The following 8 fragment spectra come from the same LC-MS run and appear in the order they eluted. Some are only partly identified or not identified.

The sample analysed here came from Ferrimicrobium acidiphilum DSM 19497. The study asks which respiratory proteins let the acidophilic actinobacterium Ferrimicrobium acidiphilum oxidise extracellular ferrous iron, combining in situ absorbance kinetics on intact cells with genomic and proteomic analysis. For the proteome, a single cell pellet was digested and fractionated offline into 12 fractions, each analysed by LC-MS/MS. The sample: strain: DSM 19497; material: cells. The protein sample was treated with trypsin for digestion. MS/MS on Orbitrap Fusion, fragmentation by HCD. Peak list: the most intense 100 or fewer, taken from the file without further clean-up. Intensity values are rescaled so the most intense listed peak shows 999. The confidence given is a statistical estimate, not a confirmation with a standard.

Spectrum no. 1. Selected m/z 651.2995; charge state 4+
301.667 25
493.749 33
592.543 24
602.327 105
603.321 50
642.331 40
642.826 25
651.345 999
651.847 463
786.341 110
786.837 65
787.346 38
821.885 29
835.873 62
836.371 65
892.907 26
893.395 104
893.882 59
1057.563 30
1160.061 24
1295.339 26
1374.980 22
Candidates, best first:
* GREVTFDQEHAN[Deamidated]GEVDQSPTQTR - low
* GREVTFDQ[Deamidated]EHANGEVDQSPTQTR - very low
Localization is not certain.
Peaks accounted for for the first candidate:
ion	m/z
y5²⁺	301.67
y5	602.33
b14²⁺	786.34
b14²⁺ iso1	786.84
b14²⁺ iso2	787.35
b15²⁺	835.87
b15²⁺ iso1	836.37
b16²⁺	893.40

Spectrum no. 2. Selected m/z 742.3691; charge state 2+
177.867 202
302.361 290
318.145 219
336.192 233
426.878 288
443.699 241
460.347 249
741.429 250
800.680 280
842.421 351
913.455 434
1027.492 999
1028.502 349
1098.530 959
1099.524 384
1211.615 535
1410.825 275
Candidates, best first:
* GSQLANANYNYIR - fairly high
Peaks accounted for:
ion	m/z
y6	842.42
y7	913.46
y8	1027.49
y8 iso1	1028.50
y9	1098.53
y9 iso1	1099.52
y10	1211.62

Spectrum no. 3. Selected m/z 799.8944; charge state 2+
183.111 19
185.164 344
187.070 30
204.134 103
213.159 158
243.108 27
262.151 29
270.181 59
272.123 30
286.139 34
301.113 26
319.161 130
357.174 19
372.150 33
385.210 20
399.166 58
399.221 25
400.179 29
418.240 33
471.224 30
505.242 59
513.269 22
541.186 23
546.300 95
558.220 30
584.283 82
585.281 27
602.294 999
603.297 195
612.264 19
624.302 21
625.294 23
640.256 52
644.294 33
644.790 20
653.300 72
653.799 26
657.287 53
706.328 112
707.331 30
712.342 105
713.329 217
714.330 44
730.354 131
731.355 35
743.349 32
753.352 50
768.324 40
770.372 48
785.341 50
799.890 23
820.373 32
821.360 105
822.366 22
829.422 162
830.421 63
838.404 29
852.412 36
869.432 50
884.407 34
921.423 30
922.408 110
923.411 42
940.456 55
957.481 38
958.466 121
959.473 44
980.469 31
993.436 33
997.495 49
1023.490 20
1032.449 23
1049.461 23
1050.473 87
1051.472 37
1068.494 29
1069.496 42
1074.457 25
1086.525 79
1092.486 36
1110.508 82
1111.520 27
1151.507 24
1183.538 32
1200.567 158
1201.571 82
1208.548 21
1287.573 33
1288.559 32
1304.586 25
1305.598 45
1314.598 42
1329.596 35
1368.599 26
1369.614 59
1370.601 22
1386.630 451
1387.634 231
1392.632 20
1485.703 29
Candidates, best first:
* IVGENQQ[Deamidated]VQPWDGK - fairly high
* IVGENQ[Deamidated]QVQPWDGK - very low
Localization is not certain.
Peaks accounted for for the first candidate:
ion	m/z
a2	185.16
internal GE	187.07
y2	204.13
b2	213.16
internal NQ	243.11
b3	270.18
internal VGE	286.14
internal GEN	301.11
y3	319.16
internal ENQ	372.15
internal PWD	399.17
b4	399.22
y8-NH3²⁺	471.22
y4	505.24
b5	513.27
y5-H2O	584.28
y5-H2O iso1	585.28
y5	602.29
y5 iso1	603.30
b6-NH3	624.30
y6-H2O	712.34
y6-NH3	713.33
y6-NH3 iso1	714.33
y6	730.35
y6 iso1	731.36
y13²⁺	743.35
b7-NH3	753.35
b7	770.37
parent²⁺	799.89
y7	829.42
y7 iso1	830.42
b8-NH3	852.41
b8	869.43
y8-H2O	940.46
y8	958.47
y8 iso1	959.47
b9-NH3	980.47
b9	997.50
y9-H2O	1068.49
y9-NH3	1069.50
y9	1086.53
y10-NH3	1183.54
y10	1200.57
y10 iso1	1201.57
y11	1329.60
y12-H2O	1368.60
y12-NH3	1369.61
y12	1386.63
y12 iso1	1387.63
y13	1485.70

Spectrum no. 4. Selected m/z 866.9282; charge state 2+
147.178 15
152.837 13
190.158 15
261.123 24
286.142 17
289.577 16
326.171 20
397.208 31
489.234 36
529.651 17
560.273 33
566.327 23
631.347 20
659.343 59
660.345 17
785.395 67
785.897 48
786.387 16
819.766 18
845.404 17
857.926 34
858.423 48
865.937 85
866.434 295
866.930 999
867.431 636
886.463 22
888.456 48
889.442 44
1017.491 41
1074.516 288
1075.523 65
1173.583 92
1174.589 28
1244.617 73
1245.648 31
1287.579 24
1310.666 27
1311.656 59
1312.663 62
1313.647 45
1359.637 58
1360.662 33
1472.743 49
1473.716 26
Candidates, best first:
* YPLDAVGQ[Deamidated]AQQDLASR - medium
* YPLDAVGQAQQ[Deamidated]DLASR - very low
* YPLDAVGQAQ[Deamidated]QDLASR - very low
Localization is not certain.
Peaks accounted for for the first candidate:
ion	m/z
b2	261.12
internal DAV	286.14
internal PLD	326.17
internal PLDA	397.21
b4	489.23
b5	560.27
a6	631.35
b6	659.34
b6 iso1	660.35
y15²⁺	785.40
y15²⁺ iso1	785.90
b8	845.40
parent-H2O²⁺	857.93
parent-NH3²⁺	858.42
parent²⁺	866.93
parent²⁺ iso1	867.43
y8	888.46
y9	1017.49
y10	1074.52
y10 iso1	1075.52
y11	1173.58
y11 iso1	1174.59
y12	1244.62
b12	1287.58
y13	1359.64
y14	1472.74

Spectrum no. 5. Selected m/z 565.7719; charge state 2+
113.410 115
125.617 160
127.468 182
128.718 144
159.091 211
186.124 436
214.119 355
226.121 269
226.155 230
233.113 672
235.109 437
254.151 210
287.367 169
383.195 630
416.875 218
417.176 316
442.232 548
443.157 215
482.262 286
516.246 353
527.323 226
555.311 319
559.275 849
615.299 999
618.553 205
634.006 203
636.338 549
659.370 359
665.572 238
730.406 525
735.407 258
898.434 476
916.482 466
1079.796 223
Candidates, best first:
* DFPGVPEGVVD - medium
Peaks accounted for:
ion	m/z
y2	233.11
a2	235.11
internal PGV	254.15
internal GVPE	383.20
b4	417.18
internal PEGVV	482.26
b5	516.25
y6	615.30
b9	898.43

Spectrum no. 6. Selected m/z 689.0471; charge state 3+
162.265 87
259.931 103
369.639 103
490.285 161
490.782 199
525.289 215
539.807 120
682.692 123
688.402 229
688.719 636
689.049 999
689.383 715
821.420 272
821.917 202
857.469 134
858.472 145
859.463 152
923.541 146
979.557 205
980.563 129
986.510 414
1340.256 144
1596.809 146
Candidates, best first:
* RLNWSSIEVGPLHLDLSK via the M+1 peak - low
Peaks accounted for:
ion	m/z
y9²⁺	490.29
y9²⁺ iso1	490.78
parent³⁺	688.72
parent³⁺ iso1	689.05
parent³⁺ iso2	689.38
b7	857.47
b7 iso1	858.47
b15²⁺	859.46
y9	979.56
y9 iso1	980.56
b8	986.51

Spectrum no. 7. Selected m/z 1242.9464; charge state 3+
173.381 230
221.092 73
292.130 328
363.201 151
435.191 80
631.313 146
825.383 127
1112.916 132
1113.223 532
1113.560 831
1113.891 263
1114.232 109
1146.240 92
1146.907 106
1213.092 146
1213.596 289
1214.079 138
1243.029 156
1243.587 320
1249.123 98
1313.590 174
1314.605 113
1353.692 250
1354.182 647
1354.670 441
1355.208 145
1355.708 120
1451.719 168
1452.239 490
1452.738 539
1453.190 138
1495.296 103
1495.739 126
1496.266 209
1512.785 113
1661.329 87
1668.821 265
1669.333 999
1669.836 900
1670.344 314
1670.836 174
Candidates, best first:
* GYAVPSYSPVPLAPANPFADAN[Deamidated]SKTNPYPYSVTAAK - very low
* GYAVPSYSPVPLAPAN[Deamidated]PFADANSKTNPYPYSVTAAK - very low
* GYAVPSYSPVPLAPANPFADANSKTN[Deamidated]PYPYSVTAAK - very low
Localization is not certain.
Peaks accounted for for the first candidate:
ion	m/z
b2	221.09
b3	292.13
internal PSYS	435.19
internal PSYSPV	631.31
b8	825.38
y23²⁺	1213.09
y23²⁺ iso1	1213.60
y26²⁺	1353.69
y26²⁺ iso1	1354.18
y28²⁺	1451.72
y32²⁺	1668.82
b32²⁺	1669.33
b32²⁺ iso1	1669.84
b32²⁺ iso2	1670.34
b32²⁺ iso3	1670.84

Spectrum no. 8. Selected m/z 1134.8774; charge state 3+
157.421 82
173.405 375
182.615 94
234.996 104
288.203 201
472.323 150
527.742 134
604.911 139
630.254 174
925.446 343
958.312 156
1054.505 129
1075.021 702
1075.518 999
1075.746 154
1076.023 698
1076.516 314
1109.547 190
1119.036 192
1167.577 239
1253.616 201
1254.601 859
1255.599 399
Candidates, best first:
* ADDRGDPVVQ[Deamidated]LSPPLVC[Carbamidomethyl]ESEQFDEM[Oxidation]VAILR - medium
Peaks accounted for:
ion	m/z
y2	288.20
y4	472.32
b10²⁺	527.74
b6	630.25
b9	925.45
y18²⁺	1075.02
y18²⁺ iso1	1075.52
y18²⁺ iso2	1076.02
y18²⁺ iso3	1076.52
y9	1109.55
b11	1167.58
b12	1254.60
b12 iso1	1255.60